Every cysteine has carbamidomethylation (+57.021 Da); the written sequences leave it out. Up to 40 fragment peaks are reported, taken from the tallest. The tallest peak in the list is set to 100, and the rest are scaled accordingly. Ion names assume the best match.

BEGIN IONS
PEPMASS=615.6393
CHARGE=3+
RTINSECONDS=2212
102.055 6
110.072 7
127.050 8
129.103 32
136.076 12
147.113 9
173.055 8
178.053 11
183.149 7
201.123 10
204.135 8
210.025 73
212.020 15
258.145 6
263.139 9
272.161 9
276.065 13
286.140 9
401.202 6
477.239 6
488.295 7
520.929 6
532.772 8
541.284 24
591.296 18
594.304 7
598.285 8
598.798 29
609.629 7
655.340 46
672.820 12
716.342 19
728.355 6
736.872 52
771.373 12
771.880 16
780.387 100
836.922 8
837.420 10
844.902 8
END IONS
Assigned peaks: y1 147.11; y4 488.30; y9^2 541.28; y10^2 598.80; y11^2 655.34; y12^2 736.87; y13^2 780.39; y14^2 836.92; b2 173.06; b3 286.14; y1-H2O 129.10; y9-NH3^2 532.77; y12-NH3^2 728.36; y13-NH3^2 771.88; a3 258.15; prec-H2O^3 609.63; int(LS) 201.12; imm H 110.07; imm Y 136.08; y14^2+i 837.42
Interpretation: GDLSYLDQGHRDGQRK
Confidence: 0.99
Modifications: none
Chemical formula: C76H121N27O27
Monoisotopic mass: 1843.8925 Da
Bond coverage: 8 of 15
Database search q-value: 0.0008
Protein's organism: Homo sapiens

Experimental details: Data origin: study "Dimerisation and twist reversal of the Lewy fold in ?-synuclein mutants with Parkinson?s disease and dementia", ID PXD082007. Taxonomy: Homo sapiens. Sample conditions: material: brain; extract: sarkosyl-insoluble fraction; method: label-free LC-MS/MS, Q Exactive Plus. Digested with trypsin. Fragmented using HCD.